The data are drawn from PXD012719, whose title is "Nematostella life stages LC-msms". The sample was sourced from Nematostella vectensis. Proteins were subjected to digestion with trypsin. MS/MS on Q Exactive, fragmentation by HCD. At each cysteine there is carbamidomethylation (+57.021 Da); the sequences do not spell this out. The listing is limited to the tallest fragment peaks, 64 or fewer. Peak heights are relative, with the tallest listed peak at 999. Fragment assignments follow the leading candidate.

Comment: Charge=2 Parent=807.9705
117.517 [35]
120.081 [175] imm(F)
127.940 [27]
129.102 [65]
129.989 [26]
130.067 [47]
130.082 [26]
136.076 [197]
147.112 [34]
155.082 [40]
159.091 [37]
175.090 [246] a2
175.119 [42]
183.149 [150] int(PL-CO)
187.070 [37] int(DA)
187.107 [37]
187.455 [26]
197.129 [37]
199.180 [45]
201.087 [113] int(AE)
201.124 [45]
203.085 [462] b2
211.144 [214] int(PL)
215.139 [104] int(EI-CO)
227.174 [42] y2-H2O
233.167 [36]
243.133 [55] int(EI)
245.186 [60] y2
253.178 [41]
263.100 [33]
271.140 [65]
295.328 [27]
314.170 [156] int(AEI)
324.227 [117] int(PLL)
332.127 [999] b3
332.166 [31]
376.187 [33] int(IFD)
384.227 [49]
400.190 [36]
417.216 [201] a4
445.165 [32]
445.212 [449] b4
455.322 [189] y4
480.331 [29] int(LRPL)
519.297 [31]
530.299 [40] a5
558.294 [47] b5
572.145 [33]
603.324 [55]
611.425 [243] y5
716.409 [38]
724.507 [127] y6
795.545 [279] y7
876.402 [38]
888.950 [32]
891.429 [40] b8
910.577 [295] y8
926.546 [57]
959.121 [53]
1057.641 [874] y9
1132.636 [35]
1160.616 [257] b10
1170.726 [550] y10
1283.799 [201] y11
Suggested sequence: MAEIIFDALRPLLL, probability 0.99
Molecular formula: C76H127N17O19S | Monoisotopic mass: 1613.9215 Da | Intensity explained: 82% | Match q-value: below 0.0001 | Residues whose order the peaks leave open: M1-A2, P11-L12